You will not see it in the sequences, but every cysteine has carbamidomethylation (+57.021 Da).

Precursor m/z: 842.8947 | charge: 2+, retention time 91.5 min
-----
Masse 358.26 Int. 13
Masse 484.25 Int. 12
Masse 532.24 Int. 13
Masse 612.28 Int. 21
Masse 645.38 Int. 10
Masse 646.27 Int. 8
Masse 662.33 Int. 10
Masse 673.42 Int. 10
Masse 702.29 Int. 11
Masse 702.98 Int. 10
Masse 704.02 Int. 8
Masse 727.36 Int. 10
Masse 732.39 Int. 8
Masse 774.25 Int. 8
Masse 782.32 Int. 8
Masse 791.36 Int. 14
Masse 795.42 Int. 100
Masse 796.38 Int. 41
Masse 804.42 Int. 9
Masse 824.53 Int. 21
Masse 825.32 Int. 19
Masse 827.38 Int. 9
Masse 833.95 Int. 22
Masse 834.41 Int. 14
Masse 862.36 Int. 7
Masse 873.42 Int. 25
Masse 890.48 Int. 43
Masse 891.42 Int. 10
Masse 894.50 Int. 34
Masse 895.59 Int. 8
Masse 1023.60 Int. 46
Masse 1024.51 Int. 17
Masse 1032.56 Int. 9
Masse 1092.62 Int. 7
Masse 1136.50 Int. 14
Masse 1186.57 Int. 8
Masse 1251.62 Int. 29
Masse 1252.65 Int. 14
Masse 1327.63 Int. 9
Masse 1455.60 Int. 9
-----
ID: YNGVDIEVPAFEM(+15.99)GK (fairly confident, 90%)
Monoisotopic mass: 1683.7814 Da
Error: -3.9 ppm
Matched intensity: 67%
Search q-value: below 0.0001
Protein: Elongation factor 1-gamma (AB1Y20_011907, A0AB34IKR5)
Taxon: Prymnesium parvum
Neutral mass: 1683.775 Da
Order taken from the database: Y1-V4, P9-K15
Fragment ions: 795.42 y7 | 894.50 y8 | 1023.60 y9 | 1136.50 y10 | 1251.62 y11 | 662.33 b6 | 791.36 b7 | 890.48 b8 | 532.24 b5-NH3 | 645.38 b6-NH3 | 774.25 b7-NH3 | 873.42 b8-NH3 | 862.36 a8 | 833.95 prec-H2O++ | 796.38 y7 M+1 | 891.42 b8 M+1 | 895.59 y8 M+1 | 1024.51 y9 M+1 | 1252.65 y11 M+1

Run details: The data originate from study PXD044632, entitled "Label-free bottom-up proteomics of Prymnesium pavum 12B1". The sample was obtained from Prymnesium parvum. The sample: strain: 12B1; material: lyophilized cell pellet; extract: tryptic peptides (urea/SDS lysate). Enzyme used for proteolysis: trypsin. Precursors were fragmented using CID; instrument: Orbitrap Fusion. Low-resolution MS/MS; allow 0.5 m/z on fragment masses.